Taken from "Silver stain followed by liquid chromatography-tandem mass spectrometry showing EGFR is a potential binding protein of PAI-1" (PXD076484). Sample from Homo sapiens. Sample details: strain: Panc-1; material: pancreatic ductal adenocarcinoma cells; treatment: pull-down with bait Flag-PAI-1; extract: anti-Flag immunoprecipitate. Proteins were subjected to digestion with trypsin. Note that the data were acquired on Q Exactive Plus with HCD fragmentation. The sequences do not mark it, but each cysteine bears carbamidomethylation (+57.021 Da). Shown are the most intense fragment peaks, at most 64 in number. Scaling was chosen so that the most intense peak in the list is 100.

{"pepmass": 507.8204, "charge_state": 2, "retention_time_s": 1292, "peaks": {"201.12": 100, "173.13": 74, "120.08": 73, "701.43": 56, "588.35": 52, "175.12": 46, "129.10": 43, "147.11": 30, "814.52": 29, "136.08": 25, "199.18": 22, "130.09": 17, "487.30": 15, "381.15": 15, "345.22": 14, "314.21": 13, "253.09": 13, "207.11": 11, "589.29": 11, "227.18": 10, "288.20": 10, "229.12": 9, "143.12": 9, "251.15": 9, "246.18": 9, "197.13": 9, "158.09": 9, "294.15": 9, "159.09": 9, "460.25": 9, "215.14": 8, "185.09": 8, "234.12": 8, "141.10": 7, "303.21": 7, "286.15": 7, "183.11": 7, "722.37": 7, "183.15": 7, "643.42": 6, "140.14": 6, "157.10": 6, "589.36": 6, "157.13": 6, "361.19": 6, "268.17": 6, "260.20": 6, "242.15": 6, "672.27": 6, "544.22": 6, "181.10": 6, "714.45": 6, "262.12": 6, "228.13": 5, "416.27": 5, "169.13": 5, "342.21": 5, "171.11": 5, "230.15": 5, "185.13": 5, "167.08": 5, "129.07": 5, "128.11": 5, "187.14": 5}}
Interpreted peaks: {"y1+": 175.12, "y4+": 487.30, "y5+": 588.35, "y6+": 701.43, "y7+": 814.52, "b2+": 201.12, "b3+": 314.21, "y1-NH3+": 158.09, "y2-NH3+": 286.15, "b2-H2O+": 183.11, "a2+": 173.13, "AL-CO internal": 157.13, "AL internal": 185.13, "LT-CO internal": 187.14, "LT-H2O internal": 197.13, "LI-CO internal": 199.18, "LT internal": 215.14, "LI internal": 227.18, "LQ internal": 242.15}
Rank 1: SLILTALQR [0.99]
Formula: C45H83N13O13
Theoretical neutral mass: 1013.6233 Da
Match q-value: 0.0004
Protein match: Importin-4 (IPO4, Q8TEX9)
Protein positions: 82-90
Observed mass: 1013.626 Da
Residues whose order the peaks leave open: S1-L2, A6-Q8